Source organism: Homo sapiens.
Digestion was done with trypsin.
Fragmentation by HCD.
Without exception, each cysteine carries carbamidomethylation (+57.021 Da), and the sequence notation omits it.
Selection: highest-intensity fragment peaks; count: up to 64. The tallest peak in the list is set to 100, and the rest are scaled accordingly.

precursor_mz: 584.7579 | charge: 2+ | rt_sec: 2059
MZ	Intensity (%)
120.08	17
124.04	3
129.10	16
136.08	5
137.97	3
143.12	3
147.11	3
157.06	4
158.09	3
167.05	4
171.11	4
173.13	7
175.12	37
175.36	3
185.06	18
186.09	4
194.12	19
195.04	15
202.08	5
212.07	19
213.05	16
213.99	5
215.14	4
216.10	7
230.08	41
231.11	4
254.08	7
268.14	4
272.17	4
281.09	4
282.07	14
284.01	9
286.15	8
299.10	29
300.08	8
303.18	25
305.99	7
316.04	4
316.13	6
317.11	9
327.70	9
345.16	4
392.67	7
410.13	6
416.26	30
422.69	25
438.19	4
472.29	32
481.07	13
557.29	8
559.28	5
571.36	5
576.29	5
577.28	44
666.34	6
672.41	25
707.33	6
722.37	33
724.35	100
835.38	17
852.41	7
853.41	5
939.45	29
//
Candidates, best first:
- DNSQFCLQ[Deamidated]R (95%)
Chemical formula: C47H73N15O18S | Monoisotopic mass: 1167.4979 Da | Error: +2.9 ppm | Share of listed intensity explained: 45% | From protein: Interleukin-23 subunit alpha (IL23A, Q9NPF7) | Protein's organism: Homo sapiens | Observed mass: 1167.501 Da
Peak labels: immonium F 120.08, y1-NH3 158.09, y1 175.12, a2 202.08, b2-H2O 212.07, b2-NH3 213.05, SQ internal 216.10, b2 230.08, y2-H2O 286.15, b3-H2O 299.10, b3-NH3 300.08, b3 317.11, y4 577.28, y5-NH3 707.33, y5 724.35, y6-NH3 835.38, y6 852.41